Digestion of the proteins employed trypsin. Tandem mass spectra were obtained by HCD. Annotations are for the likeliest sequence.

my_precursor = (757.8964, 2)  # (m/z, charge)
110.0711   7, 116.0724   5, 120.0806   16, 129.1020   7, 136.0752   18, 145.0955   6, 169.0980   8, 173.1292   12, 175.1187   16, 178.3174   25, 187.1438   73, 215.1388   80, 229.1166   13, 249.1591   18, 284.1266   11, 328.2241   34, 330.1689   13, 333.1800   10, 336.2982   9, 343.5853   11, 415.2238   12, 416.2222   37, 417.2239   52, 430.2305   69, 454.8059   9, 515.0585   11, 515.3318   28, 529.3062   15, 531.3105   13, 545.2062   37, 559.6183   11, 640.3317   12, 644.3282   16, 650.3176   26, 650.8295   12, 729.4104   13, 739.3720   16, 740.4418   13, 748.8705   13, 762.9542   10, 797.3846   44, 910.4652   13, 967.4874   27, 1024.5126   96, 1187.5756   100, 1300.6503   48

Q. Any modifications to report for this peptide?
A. No, none to report.

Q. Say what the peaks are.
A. 333.1800 = y3; 430.2305 = y4; 650.3176 = y6; 797.3846 = y7; 910.4652 = y8; 967.4874 = y9; 1024.5126 = y10; 1187.5756 = y11; 1300.6503 = y12; 650.8295 = y12^2; 215.1388 = b2; 328.2241 = b3; 129.1020 = y1-H2O; 187.1438 = a2; 169.0980 = int(PA); 284.1266 = int(PAD); 120.0806 = immonium F; 136.0752 = immonium Y

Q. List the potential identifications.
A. TLLYGGIFGYPADK (0.99)